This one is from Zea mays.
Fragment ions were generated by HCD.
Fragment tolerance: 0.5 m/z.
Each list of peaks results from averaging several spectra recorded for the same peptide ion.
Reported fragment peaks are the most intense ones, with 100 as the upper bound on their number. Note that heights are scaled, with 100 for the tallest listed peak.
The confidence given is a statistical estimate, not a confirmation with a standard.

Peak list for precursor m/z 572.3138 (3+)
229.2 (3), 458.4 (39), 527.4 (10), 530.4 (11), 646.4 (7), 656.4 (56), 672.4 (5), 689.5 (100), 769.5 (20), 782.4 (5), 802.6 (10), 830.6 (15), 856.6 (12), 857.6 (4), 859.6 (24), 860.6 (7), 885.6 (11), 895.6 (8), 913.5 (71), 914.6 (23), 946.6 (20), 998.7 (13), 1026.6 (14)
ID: ARVEAELSGIC[+57.0215]AGILR
Conf.: probable, 90%
Mods: carbamidomethylation on C11
Formula: C72H127N23O23S
Calculated monoisotopic mass: 1713.9196 Da
Share of listed intensity explained: 94%
Backbone bonds with an ion: 7 of 15
Stretches of unproven order: A1-A5, C11-A12, G13-R16
Peaks accounted for: {"458.4": "y4", "689.5": "y6", "802.6": "y7", "859.6": "y8", "946.6": "y9", "530.4": "y10++", "527.4": "b5", "656.4": "b6", "769.5": "b7", "856.6": "b8", "913.5": "b9", "1026.6": "b10", "672.4": "y6-NH3", "895.6": "b9-H2O", "885.6": "a9", "998.7": "a10", "857.6": "b8 13C", "860.6": "y8 13C", "914.6": "b9 13C"}